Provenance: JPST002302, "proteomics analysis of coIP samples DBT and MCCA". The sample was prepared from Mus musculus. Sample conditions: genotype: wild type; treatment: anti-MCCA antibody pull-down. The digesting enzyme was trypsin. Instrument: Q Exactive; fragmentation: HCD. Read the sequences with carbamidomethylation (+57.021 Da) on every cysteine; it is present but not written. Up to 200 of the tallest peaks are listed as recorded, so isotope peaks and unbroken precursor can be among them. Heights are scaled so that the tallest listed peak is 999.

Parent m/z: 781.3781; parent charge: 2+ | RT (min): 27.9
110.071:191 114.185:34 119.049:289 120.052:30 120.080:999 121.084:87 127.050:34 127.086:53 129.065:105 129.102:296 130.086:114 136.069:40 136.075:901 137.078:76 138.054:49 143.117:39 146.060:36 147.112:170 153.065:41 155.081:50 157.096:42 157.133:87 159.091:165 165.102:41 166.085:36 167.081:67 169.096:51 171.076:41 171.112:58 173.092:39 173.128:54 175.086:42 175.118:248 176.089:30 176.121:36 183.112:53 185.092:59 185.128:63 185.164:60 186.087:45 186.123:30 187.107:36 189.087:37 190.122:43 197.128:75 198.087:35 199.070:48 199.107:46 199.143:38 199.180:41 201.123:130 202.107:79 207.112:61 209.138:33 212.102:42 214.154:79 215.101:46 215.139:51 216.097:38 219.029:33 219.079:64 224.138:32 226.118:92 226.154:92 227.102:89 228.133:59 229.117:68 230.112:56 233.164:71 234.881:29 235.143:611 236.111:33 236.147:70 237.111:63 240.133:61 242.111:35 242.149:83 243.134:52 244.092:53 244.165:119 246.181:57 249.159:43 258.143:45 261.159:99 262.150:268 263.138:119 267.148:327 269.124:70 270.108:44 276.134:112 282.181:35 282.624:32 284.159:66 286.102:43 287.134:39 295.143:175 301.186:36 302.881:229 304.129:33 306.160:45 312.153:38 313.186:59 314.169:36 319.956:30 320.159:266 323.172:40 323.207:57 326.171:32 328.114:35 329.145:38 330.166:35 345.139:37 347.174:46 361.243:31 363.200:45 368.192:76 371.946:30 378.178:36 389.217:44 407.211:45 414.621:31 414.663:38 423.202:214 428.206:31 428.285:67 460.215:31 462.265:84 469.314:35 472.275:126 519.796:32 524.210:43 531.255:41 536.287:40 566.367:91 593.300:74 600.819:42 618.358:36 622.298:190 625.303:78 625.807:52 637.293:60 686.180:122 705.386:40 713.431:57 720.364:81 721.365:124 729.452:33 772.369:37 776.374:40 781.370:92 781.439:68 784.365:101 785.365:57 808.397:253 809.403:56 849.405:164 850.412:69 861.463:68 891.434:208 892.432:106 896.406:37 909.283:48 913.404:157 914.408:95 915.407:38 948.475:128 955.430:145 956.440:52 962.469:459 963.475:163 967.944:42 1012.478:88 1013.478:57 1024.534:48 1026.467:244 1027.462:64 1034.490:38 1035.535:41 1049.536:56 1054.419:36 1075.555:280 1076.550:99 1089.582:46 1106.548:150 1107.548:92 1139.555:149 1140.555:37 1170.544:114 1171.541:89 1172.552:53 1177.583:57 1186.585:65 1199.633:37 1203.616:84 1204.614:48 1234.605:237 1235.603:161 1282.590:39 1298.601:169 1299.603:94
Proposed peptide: FFQLAM(ox)SVCSSLR [99%]
Modified residues: oxidation on M6; Theoretical neutral mass: 1560.7429 Da; Precursor mass error: -0.8 ppm; Cleavages seen: 9 of 12; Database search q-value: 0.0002; Source protein: Small ribosomal subunit protein mS39 (Ptcd3, Q14C51); Residues: 415-427; Organism: Mus musculus; Precursor neutral mass: 1560.742 Da
Explained peaks:
120.080 → immonium F
121.084 → immonium F 13C
175.118 → y1
176.121 → y1 13C
267.148 → a2
295.143 → b2
313.186 → int. QLA
389.217 → int. FQL
423.202 → b3
462.265 → y4
536.287 → b4
622.298 → y5
625.303 → y11-H2O++
625.807 → y11-H2O++ 13C
721.365 → y6
772.369 → precursor-H2O++
808.397 → y7
809.403 → y7 13C
891.434 → y8-CH4SO
892.432 → y8-CH4SO 13C
955.430 → y8
956.440 → y8 13C
962.469 → y9-CH4SO
963.475 → y9-CH4SO 13C
1026.467 → y9
1027.462 → y9 13C
1075.555 → y10-CH4SO
1076.550 → y10-CH4SO 13C
1139.555 → y10
1140.555 → y10 13C
1203.616 → y11-CH4SO
1204.614 → y11-CH4SO 13C